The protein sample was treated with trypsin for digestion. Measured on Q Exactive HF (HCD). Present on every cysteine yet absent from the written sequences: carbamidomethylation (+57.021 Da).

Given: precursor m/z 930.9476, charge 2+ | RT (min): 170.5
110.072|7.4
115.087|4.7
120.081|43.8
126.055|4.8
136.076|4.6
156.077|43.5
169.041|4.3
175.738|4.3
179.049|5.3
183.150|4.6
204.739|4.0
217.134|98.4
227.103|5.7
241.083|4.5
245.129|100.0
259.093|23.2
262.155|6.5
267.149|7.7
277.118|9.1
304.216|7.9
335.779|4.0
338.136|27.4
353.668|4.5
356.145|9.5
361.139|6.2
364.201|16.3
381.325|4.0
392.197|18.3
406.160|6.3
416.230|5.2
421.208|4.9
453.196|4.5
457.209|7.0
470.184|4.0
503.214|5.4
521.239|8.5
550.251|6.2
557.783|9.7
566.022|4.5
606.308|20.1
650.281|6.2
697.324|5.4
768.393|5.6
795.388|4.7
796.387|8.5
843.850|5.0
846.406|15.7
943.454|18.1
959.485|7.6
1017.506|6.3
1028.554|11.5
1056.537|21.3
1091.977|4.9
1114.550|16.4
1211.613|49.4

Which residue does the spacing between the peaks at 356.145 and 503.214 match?
Gap: 147.069 | Match: phenylalanine (F) | Residue mass: 147.068

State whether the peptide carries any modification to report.
No modifications to list.

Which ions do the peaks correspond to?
[(110.072, "imm. H"), (120.081, "imm. F"), (156.077, "y1"), (241.083, "b2-H2O"), (259.093, "b2"), (338.136, "b3-H2O"), (356.145, "b3"), (392.197, "internal-PFF"), (406.160, "internal-EEF"), (416.230, "y3"), (421.208, "internal-PPPE"), (453.196, "internal-PPEE"), (503.214, "b4"), (521.239, "internal-EPFF"), (550.251, "internal-PPPEE"), (557.783, "y9^2"), (606.308, "y10^2"), (650.281, "b5"), (697.324, "internal-PPPEEF"), (1017.506, "y8"), (1114.550, "y9"), (1211.613, "y10")]

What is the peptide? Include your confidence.
* EEPFFPPPEEFVFIH: 99%